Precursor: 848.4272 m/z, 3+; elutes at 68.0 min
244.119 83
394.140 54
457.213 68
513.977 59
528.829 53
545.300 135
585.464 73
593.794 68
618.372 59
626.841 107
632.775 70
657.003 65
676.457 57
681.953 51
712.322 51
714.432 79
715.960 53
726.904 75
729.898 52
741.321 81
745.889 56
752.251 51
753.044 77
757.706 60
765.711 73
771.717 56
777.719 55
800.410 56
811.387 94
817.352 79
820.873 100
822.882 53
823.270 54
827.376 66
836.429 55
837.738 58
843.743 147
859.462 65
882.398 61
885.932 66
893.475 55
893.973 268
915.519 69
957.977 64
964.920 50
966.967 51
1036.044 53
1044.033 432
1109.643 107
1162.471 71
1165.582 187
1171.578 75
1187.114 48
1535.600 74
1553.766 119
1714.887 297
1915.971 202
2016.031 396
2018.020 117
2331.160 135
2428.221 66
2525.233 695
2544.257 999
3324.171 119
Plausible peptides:
- GGVNEATEAAADSQSIRILDQELR, fairly high
PTMs: none
Formula: C104H175N33O41
Calculated mass: 2542.2623 Da
Matched intensity: 23%
Bonds covered: 7 of 23
Marked peaks: 1044.033 [y19++]; 2016.031 [y18]; 1714.887 [y15]; 1165.582 [y21++]; 545.300 [y4]; 820.873 [b17-NH3++]; 885.932 [b18++]; 882.398 [b10-H2O]; 893.475 [y16++]

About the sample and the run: Proteolytic enzyme: trypsin. The instrument in this experiment was timsTOF Pro.